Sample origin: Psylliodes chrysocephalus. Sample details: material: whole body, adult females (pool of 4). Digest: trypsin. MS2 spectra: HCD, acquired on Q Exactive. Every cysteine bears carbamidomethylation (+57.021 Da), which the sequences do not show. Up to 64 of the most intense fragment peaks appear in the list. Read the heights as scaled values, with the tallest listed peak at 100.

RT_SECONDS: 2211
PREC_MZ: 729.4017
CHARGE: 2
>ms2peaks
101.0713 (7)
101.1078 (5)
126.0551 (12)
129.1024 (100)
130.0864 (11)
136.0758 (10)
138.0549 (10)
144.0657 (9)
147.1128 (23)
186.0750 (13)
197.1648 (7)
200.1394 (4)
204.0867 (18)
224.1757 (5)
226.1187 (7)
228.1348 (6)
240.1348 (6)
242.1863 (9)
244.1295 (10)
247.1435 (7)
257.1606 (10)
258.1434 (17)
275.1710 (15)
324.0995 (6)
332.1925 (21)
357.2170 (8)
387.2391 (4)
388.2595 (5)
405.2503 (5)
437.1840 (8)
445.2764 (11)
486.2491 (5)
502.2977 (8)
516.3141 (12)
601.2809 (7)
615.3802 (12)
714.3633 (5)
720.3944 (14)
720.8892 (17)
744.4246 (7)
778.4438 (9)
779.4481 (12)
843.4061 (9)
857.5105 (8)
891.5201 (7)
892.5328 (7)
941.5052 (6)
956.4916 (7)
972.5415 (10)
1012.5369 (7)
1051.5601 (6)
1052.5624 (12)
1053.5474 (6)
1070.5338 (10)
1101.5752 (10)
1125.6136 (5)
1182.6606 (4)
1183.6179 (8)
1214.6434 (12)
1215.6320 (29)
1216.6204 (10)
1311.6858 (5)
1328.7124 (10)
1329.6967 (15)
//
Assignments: 147.11 -> y1 | 275.17 -> y2 | 388.26 -> y3 | 502.30 -> y4 | 615.38 -> y5 | 744.42 -> y6 | 857.51 -> y7 | 972.54 -> y8 | 1101.58 -> y9 | 1214.64 -> y10 | 1329.70 -> y11 | 244.13 -> b2 | 357.22 -> b3 | 486.25 -> b4 | 601.28 -> b5 | 714.36 -> b6 | 843.41 -> b7 | 956.49 -> b8 | 1070.53 -> b9 | 1183.62 -> b10 | 1311.69 -> b11 | 129.10 -> y1-H2O | 130.09 -> y1-NH3 | 257.16 -> y2-H2O | 258.14 -> y2-NH3 | 226.12 -> b2-H2O | 101.11 -> a1 | 720.39 -> p-H2O(2+) | 720.89 -> p-NH3(2+) | 101.07 -> imm Q
Assignment: KDIEDLELNLQK [probable, 90%]
Elemental formula: C63H108N16O23
Calculated mass: 1456.7773 Da
Matched intensity: 55%
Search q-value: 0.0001
From protein: Myosin heavy chain, muscle (PSYICH_LOCUS1747, A0A9P0CBR1)
Organism: Psylliodes chrysocephalus
Observed mass: 1456.789 Da
Residues the ladder does not order: none
Looks chimeric with: KLYCIYVAIGQK (2+, m/z 728.40): 242.19 -> b2 | 332.19 -> y3 | 405.25 -> b3 | 445.28 -> y4 | 516.31 -> y5 | 778.44 -> y7 | 1051.56 -> y9